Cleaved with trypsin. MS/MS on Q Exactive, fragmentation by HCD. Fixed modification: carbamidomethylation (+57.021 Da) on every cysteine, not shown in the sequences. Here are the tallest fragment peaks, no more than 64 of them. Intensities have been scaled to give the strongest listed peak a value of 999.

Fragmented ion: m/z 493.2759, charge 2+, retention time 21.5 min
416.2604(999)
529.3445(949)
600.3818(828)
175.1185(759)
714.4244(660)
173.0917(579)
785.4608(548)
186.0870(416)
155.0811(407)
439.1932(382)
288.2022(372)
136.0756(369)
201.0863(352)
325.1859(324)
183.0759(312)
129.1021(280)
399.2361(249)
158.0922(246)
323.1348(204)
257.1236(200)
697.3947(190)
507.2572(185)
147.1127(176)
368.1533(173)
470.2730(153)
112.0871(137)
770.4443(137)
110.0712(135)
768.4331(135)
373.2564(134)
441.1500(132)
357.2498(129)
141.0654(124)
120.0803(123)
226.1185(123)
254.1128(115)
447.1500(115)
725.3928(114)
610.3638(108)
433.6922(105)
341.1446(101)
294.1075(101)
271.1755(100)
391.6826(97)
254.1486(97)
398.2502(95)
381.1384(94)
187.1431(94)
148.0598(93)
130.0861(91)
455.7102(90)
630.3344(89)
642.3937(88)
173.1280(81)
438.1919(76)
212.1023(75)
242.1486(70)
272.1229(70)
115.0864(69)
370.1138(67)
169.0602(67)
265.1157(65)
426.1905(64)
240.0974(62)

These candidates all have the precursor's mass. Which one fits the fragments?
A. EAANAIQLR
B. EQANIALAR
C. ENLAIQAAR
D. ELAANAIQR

Option A. In terms of matched b and y ions, the counts are 9 for A, 1 for B, 1 for C and 2 for D.

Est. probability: 99%
Peak identities: y1 = 175.1185 | y2 = 288.2022 | y3 = 416.2604 | y4 = 529.3445 | y5 = 600.3818 | y6 = 714.4244 | y7 = 785.4608 | b2 = 201.0863 | b3 = 272.1229 | y1-NH3 = 158.0922 | y2-NH3 = 271.1755 | y3-H2O = 398.2502 | y3-NH3 = 399.2361 | y6-NH3 = 697.3947 | y7-NH3 = 768.4331 | b2-H2O = 183.0759 | b3-H2O = 254.1128 | b4-H2O = 368.1533 | b5-H2O = 439.1932 | a2 = 173.0917 | AN internal = 186.0870 | IQ internal = 242.1486 | AAN internal = 257.1236 | Imm-R-NH3 = 112.0871